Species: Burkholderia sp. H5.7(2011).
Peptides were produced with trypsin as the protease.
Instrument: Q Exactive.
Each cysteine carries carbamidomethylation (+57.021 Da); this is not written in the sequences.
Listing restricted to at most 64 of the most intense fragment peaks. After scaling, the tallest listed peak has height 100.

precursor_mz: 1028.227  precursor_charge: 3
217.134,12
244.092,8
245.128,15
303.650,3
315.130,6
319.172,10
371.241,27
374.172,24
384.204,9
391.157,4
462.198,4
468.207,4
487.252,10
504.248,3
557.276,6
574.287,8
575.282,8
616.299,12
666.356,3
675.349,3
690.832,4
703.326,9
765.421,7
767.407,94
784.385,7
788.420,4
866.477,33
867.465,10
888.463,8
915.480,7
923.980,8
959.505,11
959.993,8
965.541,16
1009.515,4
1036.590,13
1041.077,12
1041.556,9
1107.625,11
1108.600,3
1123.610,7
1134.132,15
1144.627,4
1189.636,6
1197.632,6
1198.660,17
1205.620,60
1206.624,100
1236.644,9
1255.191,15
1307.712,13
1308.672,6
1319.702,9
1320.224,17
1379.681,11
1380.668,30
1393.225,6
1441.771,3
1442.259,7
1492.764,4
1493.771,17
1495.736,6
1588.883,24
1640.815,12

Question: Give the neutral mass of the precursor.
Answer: It comes to 3081.659 Da, via (m/z − 1.00728) × 3.

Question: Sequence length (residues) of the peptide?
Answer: It contains 29 residues.

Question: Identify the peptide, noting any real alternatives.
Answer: LSPFELESVLIEHPAIAEAAVVPSPDPVR [0.99]

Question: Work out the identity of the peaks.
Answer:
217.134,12 ?
244.092,8 ?
245.128,15 ?
303.650,3 ?
315.130,6 ?
319.172,10 ?
371.241,27 y3
374.172,24 PFE internal
384.204,9 y7(2+)
391.157,4 ?
462.198,4 ?
468.207,4 ?
487.252,10 ?
504.248,3 ?
557.276,6 ?
574.287,8 b5
575.282,8 ?
616.299,12 PFELE internal
666.356,3 ?
675.349,3 ?
690.832,4 ?
703.326,9 ?
765.421,7 ?
767.407,94 y7
784.385,7 ?
788.420,4 ?
866.477,33 y8
867.465,10 ?
888.463,8 ?
915.480,7 ?
923.980,8 ?
959.505,11 ?
959.993,8 ?
965.541,16 y9
1009.515,4 ?
1036.590,13 y10
1041.077,12 y20(2+)
1041.556,9 ?
1107.625,11 y11
1108.600,3 ?
1123.610,7 ?
1134.132,15 y22(2+)
1144.627,4 ?
1189.636,6 y23-18(2+)
1197.632,6 ?
1198.660,17 y23(2+)
1205.620,60 ?
1206.624,100 ?
1236.644,9 y12
1255.191,15 y24(2+)
1307.712,13 y13
1308.672,6 ?
1319.702,9 y25(2+)
1320.224,17 ?
1379.681,11 ?
1380.668,30 ?
1393.225,6 y26(2+)
1441.771,3 y27(2+)
1442.259,7 ?
1492.764,4 ?
1493.771,17 ?
1495.736,6 ?
1588.883,24 y16
1640.815,12 ?

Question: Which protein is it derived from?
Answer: AMP-dependent synthetase (CO711_25130, A0ABN5D375, Burkholderia cepacia), residues 452 to 480 (shared; other genes: 10).

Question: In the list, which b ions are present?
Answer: b5.

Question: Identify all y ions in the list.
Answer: y3, y7, y8, y9, y10, y11, y12, y13, y16, y20, y22, y23, y24, y25, y26 and y27.